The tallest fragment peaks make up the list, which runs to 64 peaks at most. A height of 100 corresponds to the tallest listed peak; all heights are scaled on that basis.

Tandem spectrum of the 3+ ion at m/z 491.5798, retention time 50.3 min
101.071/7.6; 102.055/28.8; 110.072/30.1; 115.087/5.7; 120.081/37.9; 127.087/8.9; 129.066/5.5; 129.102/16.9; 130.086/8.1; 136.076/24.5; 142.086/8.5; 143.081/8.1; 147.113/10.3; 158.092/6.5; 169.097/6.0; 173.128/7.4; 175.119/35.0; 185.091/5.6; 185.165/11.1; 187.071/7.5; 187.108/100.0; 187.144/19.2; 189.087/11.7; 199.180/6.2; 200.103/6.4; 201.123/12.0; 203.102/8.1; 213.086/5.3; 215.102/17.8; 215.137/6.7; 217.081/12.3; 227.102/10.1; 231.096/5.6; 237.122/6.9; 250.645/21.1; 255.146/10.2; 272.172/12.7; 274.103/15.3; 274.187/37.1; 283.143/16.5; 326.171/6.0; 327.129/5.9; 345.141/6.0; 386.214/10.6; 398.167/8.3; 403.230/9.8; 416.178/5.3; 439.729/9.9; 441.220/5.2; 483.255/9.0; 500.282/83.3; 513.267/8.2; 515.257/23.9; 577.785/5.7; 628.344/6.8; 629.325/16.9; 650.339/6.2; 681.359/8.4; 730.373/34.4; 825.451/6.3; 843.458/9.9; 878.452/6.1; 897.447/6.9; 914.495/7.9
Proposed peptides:
- DVSEGAALTEPEVR, probability 99%
Mods: none | Backbone bonds with an ion: 9 of 13 | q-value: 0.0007 | Source protein: LD46404p (Dmel\CG16753, Q9VZV8) | Protein positions: 109-122 | Taxon: Drosophila melanogaster | Neutral mass: 1471.718 Da
Identified fragments: {"GA-CO internal": 101.071, "immonium E": 102.055, "AA-CO internal": 115.087, "GA internal": 129.066, "AA internal": 143.081, "y1-NH3": 158.092, "y1": 175.119, "EG internal": 187.071, "a2": 187.108, "LT-CO internal": 187.144, "SE-CO internal": 189.087, "GAA internal": 200.103, "TE-CO internal": 203.102, "TE-H2O internal": 213.086, "b2": 215.102, "LT internal": 215.137, "SE internal": 217.081, "EP internal": 227.102, "TE internal": 231.096, "y4²⁺": 250.645, "SEG internal": 274.103, "y2": 274.187, "PEV internal": 326.171, "SEGA internal": 345.141, "y3": 403.230, "y4-NH3": 483.255, "y4": 500.282, "y10-NH3²⁺": 513.267, "y11-NH3²⁺": 577.785, "y5": 629.325, "y6": 730.373, "y7-H2O": 825.451, "y7": 843.458, "y8": 914.495}

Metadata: Sampled organism(s): Drosophila melanogaster. Enzyme used for proteolysis: trypsin. Acquired on Q Exactive with HCD.